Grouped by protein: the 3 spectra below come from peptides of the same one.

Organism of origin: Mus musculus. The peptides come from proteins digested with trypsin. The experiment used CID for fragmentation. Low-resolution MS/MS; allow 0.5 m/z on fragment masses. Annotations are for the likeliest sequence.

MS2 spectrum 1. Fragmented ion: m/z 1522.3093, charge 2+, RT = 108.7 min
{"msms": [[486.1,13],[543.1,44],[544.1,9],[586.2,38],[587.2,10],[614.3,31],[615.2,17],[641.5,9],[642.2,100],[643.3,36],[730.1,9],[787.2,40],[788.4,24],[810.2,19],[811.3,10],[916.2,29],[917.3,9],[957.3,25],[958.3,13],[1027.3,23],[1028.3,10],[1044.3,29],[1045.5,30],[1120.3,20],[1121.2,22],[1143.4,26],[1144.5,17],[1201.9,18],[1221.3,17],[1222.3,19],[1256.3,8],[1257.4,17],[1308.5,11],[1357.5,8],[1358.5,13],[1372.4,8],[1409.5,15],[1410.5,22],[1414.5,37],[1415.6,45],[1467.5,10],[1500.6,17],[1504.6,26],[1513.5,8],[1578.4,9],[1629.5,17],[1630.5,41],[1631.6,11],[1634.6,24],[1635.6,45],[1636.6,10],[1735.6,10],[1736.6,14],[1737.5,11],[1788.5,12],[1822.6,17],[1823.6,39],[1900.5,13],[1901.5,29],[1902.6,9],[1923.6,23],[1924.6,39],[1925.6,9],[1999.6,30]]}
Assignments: 586.2 y3; 730.1 y5; 787.2 y6; 916.2 y7; 1044.3 y8; 1143.4 y9; 1357.5 y11; 1414.5 y12; 1634.6 y14; 1735.6 y15; 1822.6 y16; 1923.6 y17; 1201.9 y21++; 486.1 b4; 543.1 b5; 642.2 b6; 810.2 b8; 957.3 b9; 1120.3 b10; 1221.3 b11; 1308.5 b12; 1409.5 b13; 1629.5 b15; 1027.3 y8-NH3; 544.1 b5 13C; 587.2 y3 13C; 643.3 b6 13C; 788.4 y6 13C; 811.3 b8 13C; 917.3 y7 13C; 958.3 b9 13C; 1028.3 y8-NH3 13C; 1144.5 y9 13C
Top hit: (tmt)-AGGAGVPAFYTSTGYGTLVQEGGSPIK(tmt) (prob. 99%)

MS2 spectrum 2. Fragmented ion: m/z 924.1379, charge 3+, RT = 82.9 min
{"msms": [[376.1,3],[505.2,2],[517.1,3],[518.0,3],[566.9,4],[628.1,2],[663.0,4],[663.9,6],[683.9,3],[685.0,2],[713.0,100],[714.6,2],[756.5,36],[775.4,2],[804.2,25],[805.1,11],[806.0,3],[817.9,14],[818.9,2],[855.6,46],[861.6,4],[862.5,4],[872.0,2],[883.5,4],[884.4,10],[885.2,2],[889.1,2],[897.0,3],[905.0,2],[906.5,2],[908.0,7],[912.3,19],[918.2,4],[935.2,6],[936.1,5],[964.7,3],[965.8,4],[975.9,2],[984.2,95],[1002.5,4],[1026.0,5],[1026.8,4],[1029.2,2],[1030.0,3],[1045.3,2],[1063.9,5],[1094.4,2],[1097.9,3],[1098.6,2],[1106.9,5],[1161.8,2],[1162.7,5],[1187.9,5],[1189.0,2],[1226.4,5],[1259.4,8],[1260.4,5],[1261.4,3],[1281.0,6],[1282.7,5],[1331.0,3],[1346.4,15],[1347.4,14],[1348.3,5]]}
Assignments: 804.2 y7; 935.2 y8; 1259.4 y11; 1346.4 y12; 775.4 b3; 713.0 b9++; 756.5 b10++; 984.2 b14++; 1097.9 b16++; 805.1 y7 13C; 1260.4 y11 13C; 1347.4 y12 13C
Top hit: (tmt)-K(tmt)STGC(cam)DFAVSPNLMPMQQIST (prob. 99%)

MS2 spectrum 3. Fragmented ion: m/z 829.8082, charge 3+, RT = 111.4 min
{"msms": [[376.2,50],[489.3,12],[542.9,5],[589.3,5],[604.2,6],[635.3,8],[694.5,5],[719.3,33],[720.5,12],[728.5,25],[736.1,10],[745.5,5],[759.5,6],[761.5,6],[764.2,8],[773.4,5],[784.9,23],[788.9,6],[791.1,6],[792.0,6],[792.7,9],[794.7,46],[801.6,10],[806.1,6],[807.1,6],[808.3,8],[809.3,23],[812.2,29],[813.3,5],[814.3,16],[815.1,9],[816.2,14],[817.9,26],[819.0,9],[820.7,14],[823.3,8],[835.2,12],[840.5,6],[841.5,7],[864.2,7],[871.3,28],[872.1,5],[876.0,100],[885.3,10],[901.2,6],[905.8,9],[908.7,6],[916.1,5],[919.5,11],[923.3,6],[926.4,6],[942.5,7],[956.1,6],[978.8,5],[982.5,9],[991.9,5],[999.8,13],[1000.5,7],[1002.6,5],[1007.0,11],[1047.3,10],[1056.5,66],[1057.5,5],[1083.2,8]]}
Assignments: 376.2 y1; 489.3 y2; 719.3 y4; 919.5 y6; 759.5 y11++; 841.5 b6; 635.3 b9++; 728.5 b11++; 784.9 b12++; 1056.5 b17++; 876.0 b14-H2O++; 720.5 y4 13C
Top hit: (tmt)-NGLTLIELWEGLTVDDIK(tmt) (prob. 99%)

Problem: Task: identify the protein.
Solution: Succinyl-CoA:3-ketoacid coenzyme A transferase 1, mitochondrial (Oxct1, Q9D0K2).

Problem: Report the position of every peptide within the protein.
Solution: AGGAGVPAFYTSTGYGTLVQEGGSPIK (147-173), NGLTLIELWEGLTVDDIK (482-499), KSTGCDFAVSPNLMPMQQIST (500-520).

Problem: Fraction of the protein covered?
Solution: The covered part amounts to 66 of 520 residues (13%).